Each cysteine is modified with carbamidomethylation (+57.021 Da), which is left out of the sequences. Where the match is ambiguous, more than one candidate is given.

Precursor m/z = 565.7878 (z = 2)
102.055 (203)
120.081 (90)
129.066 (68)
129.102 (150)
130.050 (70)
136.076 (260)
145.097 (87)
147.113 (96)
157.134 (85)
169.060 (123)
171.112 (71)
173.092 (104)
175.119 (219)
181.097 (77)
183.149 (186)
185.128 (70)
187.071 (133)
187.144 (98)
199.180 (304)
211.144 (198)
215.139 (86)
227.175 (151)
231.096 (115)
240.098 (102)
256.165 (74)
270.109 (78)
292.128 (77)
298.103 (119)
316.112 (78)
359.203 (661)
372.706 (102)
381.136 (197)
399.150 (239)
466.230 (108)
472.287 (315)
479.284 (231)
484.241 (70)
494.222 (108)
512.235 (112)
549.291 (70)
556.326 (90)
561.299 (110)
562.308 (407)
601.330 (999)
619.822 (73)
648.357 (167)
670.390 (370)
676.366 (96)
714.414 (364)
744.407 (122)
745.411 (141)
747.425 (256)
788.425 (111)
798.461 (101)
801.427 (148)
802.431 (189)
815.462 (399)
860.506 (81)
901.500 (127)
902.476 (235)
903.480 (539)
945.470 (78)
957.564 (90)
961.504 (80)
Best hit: EGETIEIPSR
Est. probability: 0.99
Competing matches: none in contention
Modified residues: none; Chemical formula: C47H79N13O19; Error: -0.4 ppm; Cleavages seen: 7 of 9; From protein: tRNA pseudouridine synthase B (truB, Q1MN41); Taxon: Rhizobium johnstonii; Residues whose order the peaks leave open: E1-G2, P8-S9
Assigned peaks: 102.055 = a1; 169.060 = b2-H2O; 175.119 = y1; 187.071 = b2; 298.103 = b3-H2O; 316.112 = b3; 359.203 = y3; 399.150 = b4-H2O; 472.287 = y4; 512.235 = b5-H2O; 601.330 = y5; 714.414 = y6; 815.462 = y7

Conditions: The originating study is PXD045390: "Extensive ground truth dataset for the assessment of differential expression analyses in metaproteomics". enzyme=trypsin. The mass spectrometer used was Orbitrap Exploris 480, with HCD as the fragmentation method.